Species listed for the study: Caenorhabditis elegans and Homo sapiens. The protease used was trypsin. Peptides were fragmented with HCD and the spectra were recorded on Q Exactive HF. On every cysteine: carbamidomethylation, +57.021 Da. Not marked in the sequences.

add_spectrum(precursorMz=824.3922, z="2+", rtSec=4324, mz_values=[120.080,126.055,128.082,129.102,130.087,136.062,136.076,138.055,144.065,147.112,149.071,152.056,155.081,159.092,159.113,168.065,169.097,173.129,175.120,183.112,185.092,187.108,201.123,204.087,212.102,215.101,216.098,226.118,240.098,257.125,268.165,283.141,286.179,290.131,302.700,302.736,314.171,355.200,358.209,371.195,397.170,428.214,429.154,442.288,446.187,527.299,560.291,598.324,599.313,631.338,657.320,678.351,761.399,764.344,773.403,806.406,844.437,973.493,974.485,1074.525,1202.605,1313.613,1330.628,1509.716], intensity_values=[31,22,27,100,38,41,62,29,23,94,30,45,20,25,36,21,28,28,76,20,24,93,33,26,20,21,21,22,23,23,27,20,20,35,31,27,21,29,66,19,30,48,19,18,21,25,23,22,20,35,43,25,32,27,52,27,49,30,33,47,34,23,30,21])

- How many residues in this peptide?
  Residues: 14.

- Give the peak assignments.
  {"y1 +R": 175.120, "y4 +THF": 560.291, "y7 +GGV": 773.403, "y8 +A": 844.437, "y9 +E": 973.493, "y10 +T": 1074.525, "y11 +Q": 1202.605, "y12 +Q": 1330.628, "b3 +WMQ": 446.187, "y12-NH3": 1313.613, "y12-NH3^2": 657.320, "b3-NH3": 429.154, "a2": 290.131, "Imm-F": 120.080, "Imm-W": 159.092}

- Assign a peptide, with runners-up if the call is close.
  WMQQTEAGGVTHFR (firm)

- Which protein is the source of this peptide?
  Pre-mRNA-splicing factor 8 homolog (prp-8, P34369, Caenorhabditis elegans), residues 1334 to 1347.

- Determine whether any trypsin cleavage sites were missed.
  None.

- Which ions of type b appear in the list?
  b3.

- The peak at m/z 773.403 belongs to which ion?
  m/z 773.403 corresponds to y7, i.e. the last 7 residues (GGVTHFR), charge 1+.